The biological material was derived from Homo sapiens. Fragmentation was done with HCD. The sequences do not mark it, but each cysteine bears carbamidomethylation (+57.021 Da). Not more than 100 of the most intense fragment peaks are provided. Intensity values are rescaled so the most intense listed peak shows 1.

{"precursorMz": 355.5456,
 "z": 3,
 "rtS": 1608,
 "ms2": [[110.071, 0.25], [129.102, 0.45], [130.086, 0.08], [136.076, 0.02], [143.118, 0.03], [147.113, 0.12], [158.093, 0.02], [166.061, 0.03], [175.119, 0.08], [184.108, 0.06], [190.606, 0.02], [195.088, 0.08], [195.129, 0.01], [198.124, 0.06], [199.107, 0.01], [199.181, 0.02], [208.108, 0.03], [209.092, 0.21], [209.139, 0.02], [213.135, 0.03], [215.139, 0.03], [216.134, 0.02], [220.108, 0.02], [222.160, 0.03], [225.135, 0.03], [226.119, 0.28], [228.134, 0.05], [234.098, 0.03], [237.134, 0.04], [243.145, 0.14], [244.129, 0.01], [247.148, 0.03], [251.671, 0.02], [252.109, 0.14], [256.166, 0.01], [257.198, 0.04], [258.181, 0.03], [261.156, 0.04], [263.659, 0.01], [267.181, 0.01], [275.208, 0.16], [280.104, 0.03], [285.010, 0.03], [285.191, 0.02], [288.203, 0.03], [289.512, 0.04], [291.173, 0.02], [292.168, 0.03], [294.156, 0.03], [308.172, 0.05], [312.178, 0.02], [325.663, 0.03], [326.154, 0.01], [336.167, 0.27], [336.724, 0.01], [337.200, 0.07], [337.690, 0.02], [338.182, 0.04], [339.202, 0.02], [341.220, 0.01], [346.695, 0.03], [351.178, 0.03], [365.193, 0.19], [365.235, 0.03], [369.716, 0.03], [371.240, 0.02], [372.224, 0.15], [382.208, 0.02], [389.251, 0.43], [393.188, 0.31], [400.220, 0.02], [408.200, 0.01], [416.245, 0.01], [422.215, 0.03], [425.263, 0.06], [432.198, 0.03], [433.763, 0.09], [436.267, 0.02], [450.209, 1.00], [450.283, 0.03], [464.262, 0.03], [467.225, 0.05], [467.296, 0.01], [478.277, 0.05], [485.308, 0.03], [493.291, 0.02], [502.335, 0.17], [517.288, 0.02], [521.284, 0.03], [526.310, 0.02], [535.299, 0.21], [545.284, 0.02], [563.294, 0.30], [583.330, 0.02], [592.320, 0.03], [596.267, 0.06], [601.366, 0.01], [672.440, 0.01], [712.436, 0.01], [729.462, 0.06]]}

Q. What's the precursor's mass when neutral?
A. The value is 1063.615 Da, the product of (m/z − 1.00728) and 3.

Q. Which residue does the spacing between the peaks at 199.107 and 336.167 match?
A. The peaks are 137.060 apart, matching histidine (H) with residue mass 137.059.

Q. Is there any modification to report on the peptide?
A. Affirmative: acetylation on the N-terminus.

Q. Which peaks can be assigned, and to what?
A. b(5) 450.209, y(1)-H2O 129.102, y(3) 389.251, b(4) 393.188, b(6) 563.294, b(3) 336.167, immonium H 110.071, a(6) 535.299, a(4) 365.193, y(4) 502.335, y(2) 275.208, y(3)-NH3 372.224, int(HGG) 252.109, int(NK) 243.145, y(1) 147.113, y(8)++ 433.763, int(HG) 195.088, y(1)-NH3 130.086, y(7) 729.462, a(3) 308.172, int(IN) 228.134, int(VH) 237.134, y(8)+++ 289.512, y(2)-H2O 257.198, a(5) 422.215, y(7)++ 365.235, y(4)-NH3 485.308, b(5)-H2O 432.198, y(2)-NH3 258.181, int(VHGG) 351.178, int(VHG) 294.156, y(4)++ 251.671, y(3)-H2O 371.240, int(VH-CO) 209.139, b(6)-H2O 545.284, y(6) 672.440, y(6)++ 336.724, int(LIN) 341.220, b(2) 199.107, y(7)-NH3 712.436, y(3)++ 195.129

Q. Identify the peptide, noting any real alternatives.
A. [Acetyl]-GVHGGLINKK (99%)